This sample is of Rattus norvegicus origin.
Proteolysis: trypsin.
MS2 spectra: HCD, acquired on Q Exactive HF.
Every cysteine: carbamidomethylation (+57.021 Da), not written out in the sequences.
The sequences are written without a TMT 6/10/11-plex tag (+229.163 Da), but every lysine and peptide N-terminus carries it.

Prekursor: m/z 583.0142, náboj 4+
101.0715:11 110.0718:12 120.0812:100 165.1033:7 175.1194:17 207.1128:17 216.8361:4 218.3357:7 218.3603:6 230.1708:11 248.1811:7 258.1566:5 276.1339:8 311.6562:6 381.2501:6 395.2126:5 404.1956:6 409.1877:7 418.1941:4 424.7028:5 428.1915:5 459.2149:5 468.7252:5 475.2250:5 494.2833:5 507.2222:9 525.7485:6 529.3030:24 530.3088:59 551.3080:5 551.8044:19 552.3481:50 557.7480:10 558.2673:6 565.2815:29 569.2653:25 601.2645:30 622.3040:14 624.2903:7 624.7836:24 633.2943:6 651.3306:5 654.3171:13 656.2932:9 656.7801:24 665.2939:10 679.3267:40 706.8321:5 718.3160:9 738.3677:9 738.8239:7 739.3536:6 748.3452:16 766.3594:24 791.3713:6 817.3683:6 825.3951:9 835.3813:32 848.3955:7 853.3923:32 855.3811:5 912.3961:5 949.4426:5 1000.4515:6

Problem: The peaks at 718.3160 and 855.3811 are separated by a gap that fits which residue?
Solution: The spacing of 137.0651 matches histidine (H), whose residue mass is 137.0589.

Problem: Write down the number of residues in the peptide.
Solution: Residues: 19.

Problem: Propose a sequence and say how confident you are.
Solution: YGDGGSSFQSTTGHCVHM(ox)R
Chance of being right: 99%

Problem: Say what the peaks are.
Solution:
- 120.0812: immonium F
- 679.3267: b5
- 853.3923: b7
- 835.3813: b7-H2O
- 601.2645: y10^2
- 565.2815: b3
- 569.2653: y10-CH4SO^2
- 766.3594: b6
- 656.7801: y11-NH3^2
- 175.1194: y1
- 748.3452: b6-H2O
- 622.3040: b4
- 654.3171: y5-CH4SO
- 110.0718: immonium H
- 101.0715: immonium Q
- 230.1708: cleaved tag
- 665.2939: y11^2
- 557.7480: y9^2
- 507.2222: y8^2
- 825.3951: a7
- 656.2932: y11-H2O^2
- 718.3160: y5
- 738.3677: a6
- 276.1339: internal FQ
- 848.3955: y7-CH4SO
- 738.8239: y12^2
- 633.2943: y11-CH4SO^2
- 525.7485: y9-CH4SO^2
- 791.3713: y6-CH4SO
- 1000.4515: b8
- 459.2149: y3
- 494.2833: y4-CH4SO
- 651.3306: a5
- 395.2126: y3-CH4SO
- 912.3961: y7
- 706.8321: y12-CH4SO^2
- 428.1915: y6^2
- 475.2250: y8-CH4SO^2
- 855.3811: y6
- 949.4426: y8-CH4SO
- 258.1566: y2-CH4SO
- 418.1941: internal QSTT

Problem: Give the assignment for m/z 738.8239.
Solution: The peak at m/z 738.8239 is the ion y12^2, which here means the last 12 residues (FQSTTGHCVHMR), charge 2+.

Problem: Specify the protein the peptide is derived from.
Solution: Heterogeneous nuclear ribonucleoprotein H2 (Hnrnph2, Q6AY09), residues 276 to 294.